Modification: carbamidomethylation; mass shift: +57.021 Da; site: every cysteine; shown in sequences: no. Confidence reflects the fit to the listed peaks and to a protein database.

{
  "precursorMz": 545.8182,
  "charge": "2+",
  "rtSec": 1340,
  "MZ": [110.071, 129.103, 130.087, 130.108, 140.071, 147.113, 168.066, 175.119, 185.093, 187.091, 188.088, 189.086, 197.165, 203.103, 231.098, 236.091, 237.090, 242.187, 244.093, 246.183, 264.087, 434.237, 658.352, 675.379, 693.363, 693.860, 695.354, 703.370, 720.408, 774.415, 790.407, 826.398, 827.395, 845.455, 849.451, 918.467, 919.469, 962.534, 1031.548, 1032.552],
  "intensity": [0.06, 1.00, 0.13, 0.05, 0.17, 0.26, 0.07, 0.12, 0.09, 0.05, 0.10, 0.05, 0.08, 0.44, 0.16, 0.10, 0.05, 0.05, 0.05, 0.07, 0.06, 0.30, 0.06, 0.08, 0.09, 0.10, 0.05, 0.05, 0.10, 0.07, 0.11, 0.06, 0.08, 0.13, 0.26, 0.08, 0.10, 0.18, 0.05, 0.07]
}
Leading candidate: KLEGGFAAAVK, probability 0.99
Molecular formula: C50H83N13O14 | Theoretical neutral mass: 1089.6182 Da | Precursor error: +3.3 ppm | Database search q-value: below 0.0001 | Residues the ladder does not order: G4-A8
Fragment matches: [(147.113, "y1+"), (246.183, "y2+"), (720.408, "y8+"), (849.451, "y9+"), (962.534, "y10+"), (242.187, "b2+"), (774.415, "b8+"), (845.455, "b9+"), (129.103, "y1-H2O+"), (130.087, "y1-NH3+"), (244.093, "internal-EGG")]

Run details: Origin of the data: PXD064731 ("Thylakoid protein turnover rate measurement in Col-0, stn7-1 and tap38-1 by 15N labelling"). The biological source of the sample is Arabidopsis thaliana. Sample details: strain: Col-0; genotype: wild type; treatment: 15N metabolic labelling. Digest: trypsin. Measured on Orbitrap Exploris 240 (HCD).